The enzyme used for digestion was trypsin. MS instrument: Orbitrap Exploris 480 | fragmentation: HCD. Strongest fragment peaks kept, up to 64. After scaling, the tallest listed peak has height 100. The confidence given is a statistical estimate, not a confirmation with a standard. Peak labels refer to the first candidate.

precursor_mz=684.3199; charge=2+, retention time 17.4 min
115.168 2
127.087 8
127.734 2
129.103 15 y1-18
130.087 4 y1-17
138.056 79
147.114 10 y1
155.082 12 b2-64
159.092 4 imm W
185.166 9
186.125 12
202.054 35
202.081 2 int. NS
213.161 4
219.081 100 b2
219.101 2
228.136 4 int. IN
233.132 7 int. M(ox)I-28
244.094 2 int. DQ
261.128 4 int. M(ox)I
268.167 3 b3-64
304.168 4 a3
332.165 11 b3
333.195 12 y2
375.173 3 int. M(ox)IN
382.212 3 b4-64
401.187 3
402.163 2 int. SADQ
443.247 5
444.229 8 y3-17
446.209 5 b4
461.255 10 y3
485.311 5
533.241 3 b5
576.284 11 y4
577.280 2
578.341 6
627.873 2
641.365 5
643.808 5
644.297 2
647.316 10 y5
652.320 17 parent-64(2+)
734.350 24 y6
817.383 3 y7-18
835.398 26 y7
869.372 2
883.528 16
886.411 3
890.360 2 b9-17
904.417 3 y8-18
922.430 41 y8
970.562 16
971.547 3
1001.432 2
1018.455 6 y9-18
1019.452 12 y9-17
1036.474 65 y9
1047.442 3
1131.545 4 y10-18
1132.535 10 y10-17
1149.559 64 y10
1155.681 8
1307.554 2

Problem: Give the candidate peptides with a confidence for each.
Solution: AM(ox)INSTSADQWK, probability 0.99